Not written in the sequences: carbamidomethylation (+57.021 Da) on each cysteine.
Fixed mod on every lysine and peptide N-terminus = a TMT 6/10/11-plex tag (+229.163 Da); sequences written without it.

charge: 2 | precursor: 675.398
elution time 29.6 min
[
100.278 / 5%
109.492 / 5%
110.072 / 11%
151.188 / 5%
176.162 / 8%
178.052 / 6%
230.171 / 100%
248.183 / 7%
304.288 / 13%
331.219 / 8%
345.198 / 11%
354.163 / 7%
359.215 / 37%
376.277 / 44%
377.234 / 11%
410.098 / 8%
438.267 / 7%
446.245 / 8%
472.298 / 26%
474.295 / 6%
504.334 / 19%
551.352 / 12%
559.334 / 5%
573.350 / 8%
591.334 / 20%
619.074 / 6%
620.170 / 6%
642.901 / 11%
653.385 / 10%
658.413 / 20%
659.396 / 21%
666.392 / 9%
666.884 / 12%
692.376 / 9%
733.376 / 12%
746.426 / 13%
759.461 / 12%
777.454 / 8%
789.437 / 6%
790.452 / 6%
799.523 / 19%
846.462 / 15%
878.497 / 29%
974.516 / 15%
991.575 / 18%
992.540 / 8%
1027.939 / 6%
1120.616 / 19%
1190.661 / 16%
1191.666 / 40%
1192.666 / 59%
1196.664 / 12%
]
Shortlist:
- EITCIQK (98%)
Modifications: only the fixed ones; Calculated mass: 1348.7790 Da; Share of listed intensity explained: 44%; Cleavages seen: 6 of 6; Taxon: Rattus norvegicus; Observed mass: 1348.781 Da
Fragment annotation: {"y1": 376.28, "y2": 504.33, "y4": 777.45, "y5": 878.50, "y6": 991.58, "b1": 359.22, "b2": 472.30, "b3": 573.35, "b4": 733.38, "b5": 846.46, "b6": 974.52, "a1": 331.22, "parent-H2O 2+": 666.39, "parent-NH3 2+": 666.88, "tag ion": 230.17}

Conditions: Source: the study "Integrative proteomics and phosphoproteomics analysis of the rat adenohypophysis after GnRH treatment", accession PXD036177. Sample from Rattus norvegicus. Recorded for this sample: material: adenohypophysis; multiplexed conditions: negative control and GnRH (gonadorelin) treated. Proteins were digested with trypsin. Acquired on Q Exactive HF with HCD.